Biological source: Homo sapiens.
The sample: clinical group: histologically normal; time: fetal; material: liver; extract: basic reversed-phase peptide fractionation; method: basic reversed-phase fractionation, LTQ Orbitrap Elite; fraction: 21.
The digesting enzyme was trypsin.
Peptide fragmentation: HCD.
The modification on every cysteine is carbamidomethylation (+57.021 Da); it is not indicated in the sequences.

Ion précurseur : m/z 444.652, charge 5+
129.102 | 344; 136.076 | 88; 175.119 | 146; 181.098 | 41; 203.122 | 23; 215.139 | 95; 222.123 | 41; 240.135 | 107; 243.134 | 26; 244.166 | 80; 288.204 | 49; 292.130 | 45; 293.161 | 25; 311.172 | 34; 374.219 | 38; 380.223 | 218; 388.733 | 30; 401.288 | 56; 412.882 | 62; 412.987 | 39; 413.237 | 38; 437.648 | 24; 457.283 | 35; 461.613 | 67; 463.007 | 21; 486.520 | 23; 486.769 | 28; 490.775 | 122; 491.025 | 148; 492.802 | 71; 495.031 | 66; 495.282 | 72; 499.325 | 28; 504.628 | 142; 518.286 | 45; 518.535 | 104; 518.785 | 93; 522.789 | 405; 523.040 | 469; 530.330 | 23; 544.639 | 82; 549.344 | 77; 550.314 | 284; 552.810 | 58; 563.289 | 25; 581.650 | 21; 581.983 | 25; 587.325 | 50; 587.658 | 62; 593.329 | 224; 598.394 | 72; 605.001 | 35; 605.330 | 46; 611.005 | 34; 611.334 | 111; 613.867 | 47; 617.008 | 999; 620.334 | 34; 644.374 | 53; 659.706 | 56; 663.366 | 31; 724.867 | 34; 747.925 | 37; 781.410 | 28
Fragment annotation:
y_1 +R 175.119
y_2 +I 288.204
y_3 +L 401.288
y_4 +E 530.330
y_5 +N 644.374
y_7²⁺ +LR 457.283
y_8²⁺ +A 492.802
y_9²⁺ +L 549.344
y_10²⁺ +E 613.867
y_11³⁺ +R 461.613
y_12³⁺ +E 504.628
y_13³⁺ +H 550.314
y_14³⁺ +E 593.329
y_15³⁺ +A 617.008
y_16³⁺ +K 659.706
b_2 +LE 243.134
y_12-NH3²⁺ 747.925
a_2 215.139
Assignment: LEKAEHERELALRNELIR
Match probability: 0.99
Next best: -
Mods: none
Formula: C95H163N31O30
Share of listed intensity explained: 41%
Backbone bonds with an ion: 15 of 17
Order taken from the database: L1-E2, L12-R13